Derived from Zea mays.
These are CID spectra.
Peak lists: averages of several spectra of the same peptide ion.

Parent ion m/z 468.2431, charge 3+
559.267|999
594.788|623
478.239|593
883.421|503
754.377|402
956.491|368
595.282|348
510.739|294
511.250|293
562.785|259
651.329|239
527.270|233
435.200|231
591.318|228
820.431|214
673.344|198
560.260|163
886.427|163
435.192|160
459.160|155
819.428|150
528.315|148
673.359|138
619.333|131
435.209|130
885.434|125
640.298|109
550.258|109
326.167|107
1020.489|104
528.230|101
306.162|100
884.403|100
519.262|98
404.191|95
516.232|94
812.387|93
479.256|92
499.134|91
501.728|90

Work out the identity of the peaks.
mz,ion
404.19,y3-NH3
435.19,int APHE
478.24,y4
501.73,y8-H2O^2
510.74,y8^2
511.25,y8^2 M+1
527.27,y9-CH4SO^2
550.26,y9-H2O^2
559.27,y9^2
562.79,y10-CH4SO^2
591.32,y5
594.79,y10^2
595.28,y10^2 M+1
619.33,y11-CH4SO^2
640.30,int PHEYI
651.33,y11^2
754.38,y6
812.39,b7
819.43,y7-CH4SO
883.42,y7
956.49,y8-CH4SO
1020.49,y8

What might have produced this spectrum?
TLAPHEYIGM[Oxidation]VR (prob. 99%)

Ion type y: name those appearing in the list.
y4, y5, y6, y7, y8, y9, y10 and y11.

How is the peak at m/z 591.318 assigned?
The signal at m/z 591.318 is annotated y5: the last 5 residues (IGMVR), charge 1+.

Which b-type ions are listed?
b7.

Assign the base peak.
The signal at m/z 559.267 is annotated y9^2: the last 9 residues (PHEYIGMVR), charge 2+.